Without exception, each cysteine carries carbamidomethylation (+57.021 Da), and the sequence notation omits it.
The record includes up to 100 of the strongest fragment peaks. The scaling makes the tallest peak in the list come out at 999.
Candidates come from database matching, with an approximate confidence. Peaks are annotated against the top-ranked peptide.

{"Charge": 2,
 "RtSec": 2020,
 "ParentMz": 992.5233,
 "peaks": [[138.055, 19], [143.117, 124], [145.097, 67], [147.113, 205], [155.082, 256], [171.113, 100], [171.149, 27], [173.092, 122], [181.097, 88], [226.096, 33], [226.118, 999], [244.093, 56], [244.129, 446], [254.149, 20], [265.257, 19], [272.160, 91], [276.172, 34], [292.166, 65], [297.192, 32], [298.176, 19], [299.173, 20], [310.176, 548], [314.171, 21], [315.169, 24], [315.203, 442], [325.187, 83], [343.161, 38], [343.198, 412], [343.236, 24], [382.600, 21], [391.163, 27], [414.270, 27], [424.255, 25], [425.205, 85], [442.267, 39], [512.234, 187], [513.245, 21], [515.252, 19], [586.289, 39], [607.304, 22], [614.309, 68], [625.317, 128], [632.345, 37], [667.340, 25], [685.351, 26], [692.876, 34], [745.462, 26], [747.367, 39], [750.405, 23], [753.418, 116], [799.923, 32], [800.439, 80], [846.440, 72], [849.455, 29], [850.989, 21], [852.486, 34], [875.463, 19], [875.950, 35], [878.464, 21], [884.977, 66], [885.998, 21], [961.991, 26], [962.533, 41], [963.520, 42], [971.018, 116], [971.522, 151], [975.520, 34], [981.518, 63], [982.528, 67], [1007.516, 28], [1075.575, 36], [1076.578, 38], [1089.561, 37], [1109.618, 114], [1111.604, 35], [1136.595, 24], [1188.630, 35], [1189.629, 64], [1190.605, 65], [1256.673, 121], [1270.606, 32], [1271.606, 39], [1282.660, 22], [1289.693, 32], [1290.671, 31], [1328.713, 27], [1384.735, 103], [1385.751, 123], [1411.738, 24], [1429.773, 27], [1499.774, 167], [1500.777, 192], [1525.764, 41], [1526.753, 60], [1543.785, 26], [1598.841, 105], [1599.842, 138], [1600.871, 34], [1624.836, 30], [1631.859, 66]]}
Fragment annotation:
m/z 143.117: AV-CO internal
m/z 145.097: a(2)
m/z 147.113: y(1)
m/z 155.082: b(2)-H2O
m/z 171.113: AV internal
m/z 173.092: b(2)
m/z 226.118: b(3)-H2O
m/z 244.093: DGA internal
m/z 244.129: b(3)
m/z 254.149: TAV-H2O internal
m/z 272.160: TAV internal
m/z 292.166: y(2)-H2O
m/z 310.176: y(2)
m/z 314.171: VVD internal
m/z 315.203: a(4)
m/z 325.187: b(4)-H2O
m/z 343.161: VDGA internal
m/z 343.198: b(4)
m/z 391.163: DGAF internal
m/z 414.270: a(5)
m/z 424.255: b(5)-H2O
m/z 425.205: y(3)
m/z 442.267: b(5)
m/z 512.234: y(4)
m/z 607.304: y(5)-H2O
m/z 614.309: b(7)
m/z 625.317: y(5)
m/z 667.340: b(8)-H2O
m/z 685.351: b(8)
m/z 753.418: y(6)
m/z 852.486: y(7)
m/z 963.520: y(8)-H2O
m/z 981.518: y(8)
m/z 982.528: y(8) isotope
m/z 1282.660: y(10)-NH3
m/z 1525.764: y(13)-NH3
m/z 1624.836: y(14)-NH3
First choice: ATAVVDGAFK[Carbamyl]EVKLSDYK
Estimated confidence: 90%
Alternative assignments: [Carbamyl]-ATAVVDGAFKEVKLSDYK (10%)
The doubt is over which residue is modified.
Mods: carbamylation on K10
Monoisotopic mass: 1983.0313 Da
Cleavages seen: 14 of 17
Species: Homo sapiens
Stretches of unproven order: A1-T2, D6-G7, F9-K10

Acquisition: Species: Homo sapiens. Recorded for this sample: material: lung tissue; clinical group: adjacent non-tumor lung; method: label-free LC-MS/MS, Q Exactive, basic reversed-phase fractionation; fraction: bRPLC fraction 07. The proteins had been digested by trypsin. MS2 fragmentation method: HCD.